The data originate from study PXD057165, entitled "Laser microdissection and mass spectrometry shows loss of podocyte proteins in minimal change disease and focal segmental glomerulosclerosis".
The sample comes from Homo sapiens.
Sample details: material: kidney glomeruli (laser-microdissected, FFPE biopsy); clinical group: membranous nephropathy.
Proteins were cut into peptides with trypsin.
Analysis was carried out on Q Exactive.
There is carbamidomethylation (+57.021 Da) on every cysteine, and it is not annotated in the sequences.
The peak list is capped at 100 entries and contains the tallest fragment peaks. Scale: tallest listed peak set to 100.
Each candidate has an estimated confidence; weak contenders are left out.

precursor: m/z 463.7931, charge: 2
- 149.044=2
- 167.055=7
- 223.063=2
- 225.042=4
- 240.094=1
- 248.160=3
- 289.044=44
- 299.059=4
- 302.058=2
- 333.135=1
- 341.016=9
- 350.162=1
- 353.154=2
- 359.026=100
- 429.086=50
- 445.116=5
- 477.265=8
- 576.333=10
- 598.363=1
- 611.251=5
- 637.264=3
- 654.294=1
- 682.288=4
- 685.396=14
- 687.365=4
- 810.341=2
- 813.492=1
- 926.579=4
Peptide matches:
1) LKSTPRPK (0.90)
Calculated monoisotopic mass: 925.5709 Da | Bonds covered: 3 of 7 | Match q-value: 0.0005 | Precursor neutral mass: 925.572 Da | Order not shown by the fragments: T4-K8
Identified fragments:
| m/z | ion |
|---|---|
| 598.363 | y5 |
| 685.396 | y6 |
| 813.492 | y7 |
| 926.579 | precursor |